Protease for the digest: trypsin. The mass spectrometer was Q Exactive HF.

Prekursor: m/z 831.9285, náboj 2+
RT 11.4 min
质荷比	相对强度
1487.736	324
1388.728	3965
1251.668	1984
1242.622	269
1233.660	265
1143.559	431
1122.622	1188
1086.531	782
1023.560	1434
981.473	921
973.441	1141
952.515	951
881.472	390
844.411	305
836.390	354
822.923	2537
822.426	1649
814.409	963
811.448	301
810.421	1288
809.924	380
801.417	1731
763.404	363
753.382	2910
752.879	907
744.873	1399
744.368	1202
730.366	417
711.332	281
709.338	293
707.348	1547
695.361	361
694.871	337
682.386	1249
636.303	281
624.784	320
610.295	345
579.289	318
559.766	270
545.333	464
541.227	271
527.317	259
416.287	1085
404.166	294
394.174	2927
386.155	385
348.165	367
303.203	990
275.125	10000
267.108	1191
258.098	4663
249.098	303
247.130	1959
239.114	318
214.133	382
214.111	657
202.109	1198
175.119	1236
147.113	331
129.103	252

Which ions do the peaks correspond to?
* 147.113 = y1 +K
* 303.203 = y3 +GV
* 416.287 = y4 +L
* 545.333 = y5 +E
* 682.386 = y6 +H
* 952.515 = y9 +AAQ
* 1023.560 = y10 +A
* 1122.622 = y11 +V
* 1251.668 = y12 +E
* 1388.728 = y13 +H
* 694.871 = y13^2
* 763.404 = y14^2 +H
* 275.125 = b2 +HH
* 541.227 = b4 +HE
* 711.332 = b6 +VA
* 981.473 = b9 +AAQ
* 559.766 = b10^2 +H
* 709.338 = b13^2 +ELG
* 129.103 = y1-18
* 527.317 = y5-18
* 1233.660 = y12-18
* 394.174 = b3-18
* 247.130 = a2
* 822.923 = precursor-18^2
* 239.114 = internal HE-28
* 249.098 = internal HE-18
* 267.108 = internal HE
* 386.155 = internal HHE-18
* 404.166 = internal HHE

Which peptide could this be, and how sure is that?
HHHEVAAAQHELGVK - near certain

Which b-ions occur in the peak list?
b2, b4, b6, b9, b10 and b13.

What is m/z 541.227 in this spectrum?
m/z 541.227 is labelled b4, which refers to the first 4 residues (HHHE), charge 1+.

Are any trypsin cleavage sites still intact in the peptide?
None were missed.

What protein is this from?
Glutamine synthetase (SAMN04488557_1075, A0A1I7N2D0, Hyphomicrobium facile), residues 211 to 225 (not unique: other genes encoding it, 1).